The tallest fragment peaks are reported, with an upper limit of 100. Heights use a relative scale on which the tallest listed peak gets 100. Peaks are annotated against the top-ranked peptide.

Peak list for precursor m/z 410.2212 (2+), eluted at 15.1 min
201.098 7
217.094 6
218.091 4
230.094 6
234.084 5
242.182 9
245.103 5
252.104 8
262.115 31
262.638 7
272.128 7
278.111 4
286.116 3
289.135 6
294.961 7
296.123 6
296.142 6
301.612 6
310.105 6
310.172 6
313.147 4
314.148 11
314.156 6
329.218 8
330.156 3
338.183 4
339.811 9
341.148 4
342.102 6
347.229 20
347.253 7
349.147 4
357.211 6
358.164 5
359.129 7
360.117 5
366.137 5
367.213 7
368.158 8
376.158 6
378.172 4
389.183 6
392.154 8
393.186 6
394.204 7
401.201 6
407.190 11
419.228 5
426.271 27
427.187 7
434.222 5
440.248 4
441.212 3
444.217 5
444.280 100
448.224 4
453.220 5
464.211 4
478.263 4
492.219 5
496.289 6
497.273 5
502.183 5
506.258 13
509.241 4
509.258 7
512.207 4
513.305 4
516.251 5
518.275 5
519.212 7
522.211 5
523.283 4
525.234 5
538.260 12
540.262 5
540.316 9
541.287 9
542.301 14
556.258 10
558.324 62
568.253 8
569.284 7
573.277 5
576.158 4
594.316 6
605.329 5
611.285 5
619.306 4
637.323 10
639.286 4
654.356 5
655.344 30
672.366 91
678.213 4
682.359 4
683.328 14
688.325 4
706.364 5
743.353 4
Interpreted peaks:
y3 +TVK: 347.229
y4 +P: 444.280
y5 +N: 558.324
y6 +N: 672.366
b2 +FN: 262.115
b3 +N: 376.158
y3-H2O: 329.218
y4-H2O: 426.271
y5-H2O: 540.316
y6-H2O: 654.356
y6-NH3: 655.344
b3-NH3: 359.129
b5-H2O: 556.258
Top candidate: FNNPTVK
Assignment confidence: 95%
Error: -1.0 ppm | Explained intensity: 44% | Bonds covered: 4 of 6 | Protein match: O-succinylhomoserine sulfhydrylase (metZ, A0A0H3C9I9) | Residues the ladder does not order: T5-K7

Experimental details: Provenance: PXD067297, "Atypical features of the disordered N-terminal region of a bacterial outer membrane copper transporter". Organism(s): Caulobacter vibrioides NA1000. The peptides result from digestion with trypsin. Mass spectrometer used: timsTOF Pro.